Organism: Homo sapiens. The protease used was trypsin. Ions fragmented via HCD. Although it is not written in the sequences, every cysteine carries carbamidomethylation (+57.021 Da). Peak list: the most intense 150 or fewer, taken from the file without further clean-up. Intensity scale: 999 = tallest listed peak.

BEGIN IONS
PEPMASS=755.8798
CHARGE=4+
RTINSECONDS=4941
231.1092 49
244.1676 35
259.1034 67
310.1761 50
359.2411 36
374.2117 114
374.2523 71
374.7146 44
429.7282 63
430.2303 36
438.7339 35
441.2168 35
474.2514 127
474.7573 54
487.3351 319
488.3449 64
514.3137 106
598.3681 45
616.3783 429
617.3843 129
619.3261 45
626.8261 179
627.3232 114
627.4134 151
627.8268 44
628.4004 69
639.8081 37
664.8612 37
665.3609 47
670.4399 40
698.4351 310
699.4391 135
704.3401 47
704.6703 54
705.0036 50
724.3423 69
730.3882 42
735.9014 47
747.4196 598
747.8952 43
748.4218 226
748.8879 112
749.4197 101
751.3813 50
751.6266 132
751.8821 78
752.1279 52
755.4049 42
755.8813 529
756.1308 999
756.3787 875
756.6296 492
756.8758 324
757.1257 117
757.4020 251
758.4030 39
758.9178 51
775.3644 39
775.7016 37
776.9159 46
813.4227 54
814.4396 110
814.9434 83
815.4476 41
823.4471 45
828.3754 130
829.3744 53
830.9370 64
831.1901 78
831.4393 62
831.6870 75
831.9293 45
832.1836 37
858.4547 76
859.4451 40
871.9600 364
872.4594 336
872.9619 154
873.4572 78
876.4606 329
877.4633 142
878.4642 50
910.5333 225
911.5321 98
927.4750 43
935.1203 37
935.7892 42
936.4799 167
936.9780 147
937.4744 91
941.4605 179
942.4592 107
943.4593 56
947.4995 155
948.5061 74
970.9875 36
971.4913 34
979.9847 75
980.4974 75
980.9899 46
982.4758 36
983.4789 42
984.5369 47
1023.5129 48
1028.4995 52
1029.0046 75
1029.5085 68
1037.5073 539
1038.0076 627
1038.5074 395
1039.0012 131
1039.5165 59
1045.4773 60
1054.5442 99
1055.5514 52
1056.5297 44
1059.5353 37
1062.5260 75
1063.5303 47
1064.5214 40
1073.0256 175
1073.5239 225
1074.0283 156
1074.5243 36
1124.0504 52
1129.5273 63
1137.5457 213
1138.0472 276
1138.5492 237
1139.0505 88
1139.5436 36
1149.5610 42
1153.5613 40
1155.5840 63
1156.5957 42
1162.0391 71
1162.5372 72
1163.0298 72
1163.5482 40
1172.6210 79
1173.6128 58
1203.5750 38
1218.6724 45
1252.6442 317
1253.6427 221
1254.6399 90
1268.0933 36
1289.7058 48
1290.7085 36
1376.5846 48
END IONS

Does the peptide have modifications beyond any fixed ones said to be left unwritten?
None.

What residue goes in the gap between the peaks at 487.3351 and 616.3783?
A residue mass of 129.0426, that of glutamate (E), matches the observed gap of 129.0432.

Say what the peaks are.
mz,ion
374.2523,y3
487.3351,y4
244.1676,y4 2+
616.3783,y5
747.4196,y6
374.2117,y6 2+
876.4606,y7
438.7339,y7 2+
947.4995,y8
474.2514,y8 2+
1062.5260,y9
1149.5610,y10
639.8081,y11 2+
982.4758,y16 2+
704.3401,y17 3+
1162.0391,y19 2+
514.3137,b4
698.4351,b6
1172.6210,b10
664.8612,b11 2+
814.4396,b13 2+
871.9600,b14 2+
936.4799,b15 2+
979.9847,b16 2+
1037.5073,b17 2+
1073.0256,b18 2+
1137.5457,b19 2+
935.1203,b23 3+
598.3681,y5-H2O
730.3882,y6-NH3
858.4547,y7-H2O
859.4451,y7-NH3
429.7282,y7-H2O 2+
1376.5846,y12-NH3
1155.5840,b10-NH3
748.8879,b12-H2O 2+
927.4750,b15-H2O 2+
970.9875,b16-H2O 2+
1028.4995,b17-H2O 2+
1029.0046,b17-NH3 2+
670.4399,a6
751.3813,precursor-H2O 4+
751.6266,precursor-NH3 4+
755.8813,precursor 4+
374.7146,y6 2+ 13C
430.2303,y7-H2O 2+ 13C
474.7573,y8 2+ 13C
617.3843,y5 13C
665.3609,b11 2+ 13C
699.4391,b6 13C
704.6703,y17 3+ 13C
705.0036,y17 3+ 13C2
748.4218,y6 13C
749.4197,y6 13C2
751.8821,precursor-NH3 4+ 13C
752.1279,precursor-NH3 4+ 13C2
756.1308,precursor 4+ 13C
756.3787,precursor 4+ 13C2
756.6296,precursor 4+ 13C3
814.9434,b13 2+ 13C
815.4476,b13 2+ 13C2
872.4594,b14 2+ 13C
872.9619,b14 2+ 13C2
873.4572,b14 2+ 13C3
877.4633,y7 13C
878.4642,y7 13C2
936.9780,b15 2+ 13C
937.4744,b15 2+ 13C2
948.5061,y8 13C
971.4913,b16-H2O 2+ 13C
1029.5085,b17-NH3 2+ 13C
1038.0076,b17 2+ 13C
1038.5074,b17 2+ 13C2
1039.0012,b17 2+ 13C3
1063.5303,y9 13C
1073.5239,b18 2+ 13C
1074.0283,b18 2+ 13C2
1074.5243,b18 2+ 13C3
1138.0472,b19 2+ 13C
1138.5492,b19 2+ 13C2
1139.0505,b19 2+ 13C3
1156.5957,b10-NH3 13C
1162.5372,y19 2+ 13C
1163.0298,y19 2+ 13C2

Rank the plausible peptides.
RPLFLAPDFDRWLDESDAEMELRAK
Match confidence: 99%
Other possibilities: nothing close